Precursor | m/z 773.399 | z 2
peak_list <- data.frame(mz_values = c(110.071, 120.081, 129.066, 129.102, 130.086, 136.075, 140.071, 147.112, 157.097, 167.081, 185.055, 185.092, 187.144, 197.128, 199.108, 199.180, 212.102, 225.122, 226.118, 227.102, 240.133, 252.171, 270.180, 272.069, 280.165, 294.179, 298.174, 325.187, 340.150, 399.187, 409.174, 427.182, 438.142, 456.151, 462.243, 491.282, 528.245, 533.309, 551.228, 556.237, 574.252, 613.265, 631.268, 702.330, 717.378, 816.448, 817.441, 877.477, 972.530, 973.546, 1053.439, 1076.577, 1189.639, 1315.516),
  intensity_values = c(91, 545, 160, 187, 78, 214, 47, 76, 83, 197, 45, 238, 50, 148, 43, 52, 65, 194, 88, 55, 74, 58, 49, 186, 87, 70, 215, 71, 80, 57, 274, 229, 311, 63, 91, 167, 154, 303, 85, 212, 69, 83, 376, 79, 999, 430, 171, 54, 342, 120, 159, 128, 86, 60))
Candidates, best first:
1. [Gln->pyro-Glu]-QIDSFGVVPESGSLK, probability 90%
Molecular formula: C69H108N16O24; Theoretical neutral mass: 1544.7722 Da; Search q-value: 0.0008; From protein: Rab11 family-interacting protein 2 (Rab11fip2, G3XA57); Taxon: Mus musculus; Measured neutral mass: 1544.783 Da; Stretches of unproven order: Q1-I2, P9-E10, S11-L14
Peak assignments:
120.081  Imm-F
129.102  y1-H2O
130.086  y1-NH3
147.112  y1
157.097  internal GV
197.128  a2
199.108  internal PE-CO
225.122  b2
227.102  internal PE
340.150  b3
399.187  a4
409.174  b4-H2O
427.182  b4
491.282  y5
556.237  b5-H2O
574.252  b5
613.265  b6-H2O
631.268  b6
717.378  y7
816.448  y8
972.530  y10

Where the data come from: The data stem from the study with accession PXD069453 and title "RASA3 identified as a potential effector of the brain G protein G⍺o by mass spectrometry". The sample was sourced from Mus musculus. Conditions of this sample: material: whole brain lysate immunoprecipitate; treatment: anti-Gαo IP, GDP; dose: 100 µM nucleotide; extract: gel plug in-gel tryptic digest. The digestion used trypsin. Mass spectrometer: Q Exactive Plus.